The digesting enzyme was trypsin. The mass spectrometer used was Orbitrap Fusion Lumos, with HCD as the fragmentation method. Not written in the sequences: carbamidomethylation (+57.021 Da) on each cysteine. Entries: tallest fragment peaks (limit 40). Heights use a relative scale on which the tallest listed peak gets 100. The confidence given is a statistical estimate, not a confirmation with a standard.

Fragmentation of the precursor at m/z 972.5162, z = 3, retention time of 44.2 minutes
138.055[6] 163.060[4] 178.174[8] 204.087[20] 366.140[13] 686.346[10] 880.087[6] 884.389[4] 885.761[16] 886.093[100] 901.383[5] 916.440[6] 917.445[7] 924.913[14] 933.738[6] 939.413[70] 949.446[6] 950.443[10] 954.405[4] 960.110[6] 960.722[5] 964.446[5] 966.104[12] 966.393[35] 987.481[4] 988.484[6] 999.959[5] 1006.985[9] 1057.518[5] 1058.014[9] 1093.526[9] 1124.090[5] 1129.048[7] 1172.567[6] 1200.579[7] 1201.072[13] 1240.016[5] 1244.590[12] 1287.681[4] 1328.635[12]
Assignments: [(1124.090, "y22++"), (1287.681, "y25++"), (1200.579, "b24-NH3++"), (1201.072, "b24-NH3++ isotope")]
Hits:
1. NQVVEVGAPVTHKGDESGLAPTTEVKPR - 0.35
Neutral mass: 2914.527 Da